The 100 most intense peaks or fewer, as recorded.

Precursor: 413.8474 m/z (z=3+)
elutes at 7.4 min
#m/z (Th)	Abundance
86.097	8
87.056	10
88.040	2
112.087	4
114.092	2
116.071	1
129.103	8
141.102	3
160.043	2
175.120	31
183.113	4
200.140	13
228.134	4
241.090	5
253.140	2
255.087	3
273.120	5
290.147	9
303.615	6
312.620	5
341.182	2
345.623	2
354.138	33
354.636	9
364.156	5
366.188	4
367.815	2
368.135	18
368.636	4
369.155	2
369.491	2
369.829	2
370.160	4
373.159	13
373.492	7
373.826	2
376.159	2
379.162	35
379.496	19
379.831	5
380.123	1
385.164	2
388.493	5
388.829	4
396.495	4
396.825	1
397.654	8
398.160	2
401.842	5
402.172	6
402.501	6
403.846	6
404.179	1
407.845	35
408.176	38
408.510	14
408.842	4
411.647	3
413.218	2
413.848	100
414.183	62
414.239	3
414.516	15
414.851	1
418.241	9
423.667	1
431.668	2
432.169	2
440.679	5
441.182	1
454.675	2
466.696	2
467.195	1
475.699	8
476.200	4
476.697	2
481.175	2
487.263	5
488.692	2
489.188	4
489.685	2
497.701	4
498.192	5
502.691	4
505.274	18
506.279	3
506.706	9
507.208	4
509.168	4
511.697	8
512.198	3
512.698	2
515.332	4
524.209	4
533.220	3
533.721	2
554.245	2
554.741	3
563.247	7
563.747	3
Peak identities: immonium L/I at 86.097; a1 at 87.056; immonium D at 88.040; immonium R-NH3 at 112.087; y1 at 175.120; a2 at 200.140; b2 at 228.134; y4++ at 253.140; y2-NH3 at 273.120; y2 at 290.147; y6++ at 366.188; precursor-H2O+++ at 407.845; precursor-NH3+++ at 408.176; precursor-NH3+++ M+1 at 408.510; precursor-NH3+++ M+2 at 408.842; precursor+++ at 413.848; precursor+++ M+1 at 414.183; precursor+++ M+2 at 414.516; precursor+++ M+3 at 414.851; y3 at 418.241; y7-H2O++ at 440.679; y7-H2O++ M+1 at 441.182; b8-H2O++ at 466.696; b8-H2O++ M+1 at 467.195; b8++ at 475.699; b8++ M+1 at 476.200; a4 at 481.175; y4-H2O at 487.263; y8-H2O++ at 497.701; y8-NH3++ at 498.192; y4 at 505.274; y4 M+1 at 506.279; y8++ at 506.706; y8++ M+1 at 507.208; b4 at 509.168; b9-H2O++ at 524.209; y9-H2O++ at 554.245; y9++ at 563.247; y9++ M+1 at 563.747
Assignment: NLNEPESKDR with a calcium ion in place of two protons (+37.947 Da); the site is not settled
Posterior probability: 90%
From protein: Serine/threonine-protein kinase MARK2 (MARK2, Q7KZI7)
Taxon: Homo sapiens
Measured neutral mass: 1238.520 Da

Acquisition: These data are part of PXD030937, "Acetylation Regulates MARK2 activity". The sample is from Homo sapiens. MARK2-KR immunoprecipitated from transfected 293A cells, SDS-PAGE, band excised, reduced, alkylated, in-gel trypsin digested, C18 desalted; Easy nLC 1200, PepMap C18 25 cm, 60 min gradient, Q Exactive HF DDA top15 HCD; Proteome Discoverer search with phospho and acetyl variable modifications. Experimental condition: strain: 293A; material: immunopurified MARK2 gel band from transfected cells; genotype: MARK2-K82R (kinase inactive) overexpression. Enzyme used for proteolysis: trypsin. The peptide ions were fragmented by HCD; the mass spectrometer was Q Exactive HF.